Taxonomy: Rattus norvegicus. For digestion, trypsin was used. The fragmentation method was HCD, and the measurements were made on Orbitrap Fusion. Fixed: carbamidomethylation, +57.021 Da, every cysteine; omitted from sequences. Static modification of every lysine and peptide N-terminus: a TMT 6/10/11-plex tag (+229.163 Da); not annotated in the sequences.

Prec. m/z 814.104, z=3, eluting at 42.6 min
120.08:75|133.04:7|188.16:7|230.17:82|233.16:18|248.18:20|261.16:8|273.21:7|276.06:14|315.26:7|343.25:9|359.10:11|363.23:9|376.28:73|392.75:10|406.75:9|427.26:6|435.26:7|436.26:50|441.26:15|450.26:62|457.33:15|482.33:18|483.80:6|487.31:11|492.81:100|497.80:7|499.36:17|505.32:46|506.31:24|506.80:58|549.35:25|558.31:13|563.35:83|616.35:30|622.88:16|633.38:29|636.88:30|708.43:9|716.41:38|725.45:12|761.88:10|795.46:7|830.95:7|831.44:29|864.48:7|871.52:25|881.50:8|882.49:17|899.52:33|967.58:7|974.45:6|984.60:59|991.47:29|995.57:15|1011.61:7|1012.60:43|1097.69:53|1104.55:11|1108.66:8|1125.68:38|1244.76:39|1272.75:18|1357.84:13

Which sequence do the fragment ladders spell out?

Since the precursor at m/z 814.104 has charge 3+, its neutral mass is 2439.290 Da.

y fragments, read from the C-terminus, starting with one water and one proton (19.018):
y1 376.28: +357.26 = K(+229.16)
y2 505.32: +129.04 = E
y3 633.38: +128.06 = Q
Going from the last y ion to the whole peptide (MH+): 1806.92 = a gap (residues unknown)

b ladder, read from the N-terminal end, beginning with a proton (1.007):
b1 343.25: +342.24 = L/I with the terminal +229.16
b2 499.36: +156.11 = R
b4 725.45: +226.09 = possibly E + P
b6 899.52: +174.07 = a mass that would fit S + S
b7 1012.60: +113.08 = L/I
b8 1125.68: +113.08 = L/I
b9 1272.75: +147.07 = F

Between the cleavages of b 1272.75 and y 633.38, by the precursor mass: 535.17 = a gap (residues unknown)

So far the sequence reads LR(226.09 Da)(174.07 Da)LLF(535.17 Da)QEK, with masses in place of the unread parts. Each L may be isoleucine.

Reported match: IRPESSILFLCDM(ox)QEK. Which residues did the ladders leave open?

- PE: calculated 226.095, observed 226.09
- SS: calculated 174.064, observed 174.07
- LC(cam)DM(ox): calculated 535.177, observed 535.17
Whole peptide: calculated 2439.291 Da, measured 2439.290.

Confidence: 0.99
Peak labels:
- y1, 376.28
- y2, 505.32
- y3, 633.38
- b1, 343.25
- b2, 499.36
- b4, 725.45
- b4 2+, 363.23
- b5 2+, 406.75
- b6, 899.52
- b6 2+, 450.26
- b7, 1012.60
- b7 2+, 506.80
- b8, 1125.68
- b8 2+, 563.35
- b9, 1272.75
- b9 2+, 636.88
- b12 2+, 830.95
- y2-H2O, 487.31
- y3-NH3, 616.35
- y4-CH4SO, 716.41
- y5-CH4SO, 831.44
- y6-CH4SO, 991.47
- y7-CH4SO, 1104.55
- b2-NH3, 482.33
- b4-NH3, 708.43
- b5-NH3, 795.46
- b6-H2O, 881.50
- b6-NH3, 882.49
- b6-H2O 2+, 441.26
- b7-NH3, 995.57
- b7-H2O 2+, 497.80
- b8-NH3, 1108.66
- a1, 315.26
- a6, 871.52
- a7, 984.60
- a8, 1097.69
- a9, 1244.76
- int(LF-CO), 233.16
- int(LF), 261.16
- int(CD), 276.06
- imm F, 120.08
- imm C(cam), 133.04
- cleaved tag, 230.17